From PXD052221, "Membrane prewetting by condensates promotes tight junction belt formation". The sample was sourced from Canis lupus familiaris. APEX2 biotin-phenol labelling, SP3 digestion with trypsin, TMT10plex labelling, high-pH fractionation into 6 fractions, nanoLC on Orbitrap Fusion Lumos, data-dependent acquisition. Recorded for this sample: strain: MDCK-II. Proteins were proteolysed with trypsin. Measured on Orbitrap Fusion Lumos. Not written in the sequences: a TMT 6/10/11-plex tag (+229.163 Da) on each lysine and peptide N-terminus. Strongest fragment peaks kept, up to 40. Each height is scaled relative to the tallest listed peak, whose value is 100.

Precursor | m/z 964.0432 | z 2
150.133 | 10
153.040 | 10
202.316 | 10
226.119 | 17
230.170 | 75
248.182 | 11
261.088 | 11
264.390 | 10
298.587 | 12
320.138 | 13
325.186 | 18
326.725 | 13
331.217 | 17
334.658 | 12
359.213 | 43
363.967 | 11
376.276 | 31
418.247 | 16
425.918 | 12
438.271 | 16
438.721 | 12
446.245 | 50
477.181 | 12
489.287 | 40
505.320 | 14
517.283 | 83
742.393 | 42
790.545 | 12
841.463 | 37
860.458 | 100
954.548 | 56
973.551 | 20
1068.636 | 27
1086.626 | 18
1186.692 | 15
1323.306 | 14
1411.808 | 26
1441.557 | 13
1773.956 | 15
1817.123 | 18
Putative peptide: ESAPQVLLPEEEK (confidence 0.99)
Modifications: only the fixed ones
Elemental formula: C80[13C]8H145N17[15N]2O28
Mass error: +0.2 ppm
Share of listed intensity explained: 68%
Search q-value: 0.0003
Protein: Rho guanine nucleotide exchange factor 7 (ARHGEF7, A0A8C0QH45)
Annotation:
150.133 | 10 (?)
153.040 | 10 (?)
202.316 | 10 (?)
226.119 | 17 (int(PQ))
230.170 | 75 (whole tag)
248.182 | 11 (?)
261.088 | 11 (?)
264.390 | 10 (?)
298.587 | 12 (?)
320.138 | 13 (?)
325.186 | 18 (int(PQV))
326.725 | 13 (?)
331.217 | 17 (a1)
334.658 | 12 (?)
359.213 | 43 (b1)
363.967 | 11 (?)
376.276 | 31 (y1)
418.247 | 16 (a2)
425.918 | 12 (?)
438.271 | 16 (int(PQVL))
438.721 | 12 (?)
446.245 | 50 (b2)
477.181 | 12 (?)
489.287 | 40 (a3)
505.320 | 14 (y2)
517.283 | 83 (b3)
742.393 | 42 (b5)
790.545 | 12 (?)
841.463 | 37 (b6)
860.458 | 100 (y5)
954.548 | 56 (b7)
973.551 | 20 (?)
1068.636 | 27 (?)
1086.626 | 18 (y7)
1186.692 | 15 (?)
1323.306 | 14 (?)
1411.808 | 26 (?)
1441.557 | 13 (?)
1773.956 | 15 (?)
1817.123 | 18 (?)